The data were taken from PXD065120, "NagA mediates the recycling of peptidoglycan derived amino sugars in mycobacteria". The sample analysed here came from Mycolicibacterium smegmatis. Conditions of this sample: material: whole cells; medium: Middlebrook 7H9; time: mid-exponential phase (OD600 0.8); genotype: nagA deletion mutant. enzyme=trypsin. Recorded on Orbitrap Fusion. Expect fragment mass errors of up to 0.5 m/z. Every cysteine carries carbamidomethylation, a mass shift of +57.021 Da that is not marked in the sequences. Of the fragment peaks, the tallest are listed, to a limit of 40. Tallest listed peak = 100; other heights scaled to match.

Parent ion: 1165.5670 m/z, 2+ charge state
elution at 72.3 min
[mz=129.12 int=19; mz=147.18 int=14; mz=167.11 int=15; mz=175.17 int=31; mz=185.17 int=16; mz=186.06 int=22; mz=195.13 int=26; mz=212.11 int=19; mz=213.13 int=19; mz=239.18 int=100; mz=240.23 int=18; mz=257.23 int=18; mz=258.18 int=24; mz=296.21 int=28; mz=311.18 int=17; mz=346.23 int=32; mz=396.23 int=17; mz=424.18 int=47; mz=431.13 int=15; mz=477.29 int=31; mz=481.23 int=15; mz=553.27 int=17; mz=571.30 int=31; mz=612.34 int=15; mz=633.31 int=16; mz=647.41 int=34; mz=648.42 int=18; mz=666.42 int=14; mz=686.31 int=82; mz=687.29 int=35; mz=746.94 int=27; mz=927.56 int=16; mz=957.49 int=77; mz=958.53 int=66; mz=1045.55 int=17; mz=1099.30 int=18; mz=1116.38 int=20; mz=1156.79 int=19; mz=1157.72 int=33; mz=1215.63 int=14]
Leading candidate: THGQFDPTTMGTVPNVGLMAQK 99%
Mods: none
Formula: C100H160N28O32S2
Explained intensity: 64%
Bond coverage: 12 of 21
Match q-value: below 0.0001
Organism: Mycolicibacterium smegmatis
Peaks accounted for: b2 239.18, b6 686.31, y9 957.49, b4 424.18, b6+i 687.29, y6 647.41, y11 1157.72, y3 346.23, y4 477.29, b5 571.30, b3 296.21, y2-NH3 258.18, b10 1116.38, y1-H2O 129.12, precursor-H2O^2 1156.79, y2-H2O 257.23, y6+i 648.42, b5-H2O 553.27, a4 396.23, b18^2 927.56, y1 147.18